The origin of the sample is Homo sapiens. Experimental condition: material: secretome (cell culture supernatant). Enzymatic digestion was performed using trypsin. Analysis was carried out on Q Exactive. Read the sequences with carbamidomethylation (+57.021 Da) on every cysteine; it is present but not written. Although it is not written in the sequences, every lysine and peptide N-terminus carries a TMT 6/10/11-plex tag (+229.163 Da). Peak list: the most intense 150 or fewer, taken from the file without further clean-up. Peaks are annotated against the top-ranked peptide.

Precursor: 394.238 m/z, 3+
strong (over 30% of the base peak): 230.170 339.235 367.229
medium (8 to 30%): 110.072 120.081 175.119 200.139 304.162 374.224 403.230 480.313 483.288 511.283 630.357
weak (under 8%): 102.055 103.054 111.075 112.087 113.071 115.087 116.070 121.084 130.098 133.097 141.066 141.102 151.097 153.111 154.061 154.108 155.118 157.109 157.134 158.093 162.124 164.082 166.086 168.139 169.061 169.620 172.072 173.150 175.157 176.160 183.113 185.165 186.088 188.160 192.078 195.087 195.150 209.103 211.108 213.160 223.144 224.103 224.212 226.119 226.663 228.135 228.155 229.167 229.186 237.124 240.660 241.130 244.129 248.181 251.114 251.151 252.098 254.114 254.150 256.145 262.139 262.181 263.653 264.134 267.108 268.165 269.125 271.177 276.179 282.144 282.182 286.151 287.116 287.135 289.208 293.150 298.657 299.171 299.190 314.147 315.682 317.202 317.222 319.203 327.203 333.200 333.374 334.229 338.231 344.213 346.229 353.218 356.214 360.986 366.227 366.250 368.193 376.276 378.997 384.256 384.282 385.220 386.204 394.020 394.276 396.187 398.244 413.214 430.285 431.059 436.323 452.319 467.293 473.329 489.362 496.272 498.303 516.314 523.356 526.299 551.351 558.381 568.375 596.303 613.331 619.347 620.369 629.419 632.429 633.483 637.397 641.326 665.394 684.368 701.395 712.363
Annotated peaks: {"367.23": "b1", "230.17": "whole tag", "339.24": "a1", "175.12": "y1", "403.23": "y3", "480.31": "b2", "110.07": "H immonium", "200.14": "int. NI-CO", "304.16": "y2", "630.36": "y5", "665.39": "b4", "287.14": "y2-NH3", "551.35": "b3", "516.31": "y4", "228.14": "int. NI", "158.09": "y1-NH3", "186.09": "int. AN", "240.66": "b2²⁺", "613.33": "y5-NH3", "701.40": "y6", "386.20": "y3-NH3", "452.32": "a2", "112.09": "R-NH3 immonium", "102.06": "E immonium", "185.17": "int. IV-CO", "299.17": "int. LAN", "286.15": "y2-H2O", "684.37": "y6-NH3", "276.18": "b3²⁺", "333.20": "b4²⁺", "213.16": "int. IV", "327.20": "int. NIV", "157.11": "y1-H2O", "637.40": "a4", "523.36": "a3", "385.22": "y3-H2O", "315.68": "y5²⁺", "498.30": "y4-H2O", "111.08": "H immonium M+1"}
Proposed sequence: HLANIVER
How sure: firm
Could also be: none
Modifications: only the fixed ones
Molecular formula: C49[13C]4H90N15[15N]O14
Calculated mass: 1179.6927 Da
Matched intensity: 66%
Backbone bonds with an ion: 7 of 7
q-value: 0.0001
Neutral mass: 1179.692 Da
Residues the ladder does not order: none